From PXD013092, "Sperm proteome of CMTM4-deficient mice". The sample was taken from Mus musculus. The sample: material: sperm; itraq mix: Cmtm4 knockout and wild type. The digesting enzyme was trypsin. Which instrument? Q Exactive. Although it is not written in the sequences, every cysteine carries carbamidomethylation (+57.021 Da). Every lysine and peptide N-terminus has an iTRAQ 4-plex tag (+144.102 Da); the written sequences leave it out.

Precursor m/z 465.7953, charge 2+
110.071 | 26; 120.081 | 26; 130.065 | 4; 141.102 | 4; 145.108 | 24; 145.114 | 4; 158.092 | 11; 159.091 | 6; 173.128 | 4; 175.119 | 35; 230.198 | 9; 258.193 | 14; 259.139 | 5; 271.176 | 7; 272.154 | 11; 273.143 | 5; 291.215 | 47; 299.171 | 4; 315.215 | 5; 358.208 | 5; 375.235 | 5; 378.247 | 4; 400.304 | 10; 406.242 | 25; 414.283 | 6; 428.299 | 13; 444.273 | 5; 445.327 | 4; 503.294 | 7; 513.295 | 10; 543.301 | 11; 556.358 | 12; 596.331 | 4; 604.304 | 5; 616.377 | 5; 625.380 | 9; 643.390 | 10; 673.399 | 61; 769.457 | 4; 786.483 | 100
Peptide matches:
- LGLQSLR (0.99)
PTMs: only the fixed ones
Elemental formula: C38[13C]3H75N12[15N]O11
Calculated monoisotopic mass: 929.5780 Da
Mass error: -2.1 ppm
Bonds covered: 6 of 6
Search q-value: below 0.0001
Organism: Mus musculus
Observed mass: 929.576 Da
Fragment assignments: 673.399 [y6], 175.119 [y1], 145.108 [intact tag], 258.193 [b1], 428.299 [b3], 556.358 [b4], 158.092 [y1-NH3], 643.390 [b5], 400.304 [a3], 625.380 [b5-H2O], 230.198 [a1], 271.176 [y2-NH3], 503.294 [y4], 315.215 [b2], 375.235 [y3], 616.377 [y5], 358.208 [y3-NH3], 299.171 [int(GLQ)]